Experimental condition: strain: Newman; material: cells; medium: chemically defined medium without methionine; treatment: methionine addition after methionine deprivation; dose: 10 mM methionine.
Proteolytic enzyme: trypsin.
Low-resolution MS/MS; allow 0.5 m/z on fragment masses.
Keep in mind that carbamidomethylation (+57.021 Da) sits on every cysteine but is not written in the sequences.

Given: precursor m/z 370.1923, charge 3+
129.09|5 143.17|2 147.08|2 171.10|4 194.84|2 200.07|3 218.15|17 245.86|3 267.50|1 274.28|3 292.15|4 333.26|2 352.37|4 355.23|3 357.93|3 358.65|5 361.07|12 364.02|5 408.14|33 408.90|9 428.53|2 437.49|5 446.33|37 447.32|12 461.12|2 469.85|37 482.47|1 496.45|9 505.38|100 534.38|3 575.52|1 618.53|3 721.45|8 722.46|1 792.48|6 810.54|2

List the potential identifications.
1. VAKEFSNDAK 0.99

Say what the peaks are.
129.09	y1-H2O
143.17	a2
171.10	b2
218.15	y2
333.26	y3
446.33	b8++
469.85	y8++
496.45	y9-H2O++
505.38	y9++
534.38	y5
792.48	y7-H2O
810.54	y7

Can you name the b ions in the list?
b2 and b8.

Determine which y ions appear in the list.
y2, y3, y5, y7, y8 and y9.

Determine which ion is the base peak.
m/z 505.38 corresponds to y9++, i.e. the last 9 residues (AKEFSNDAK), charge 2+.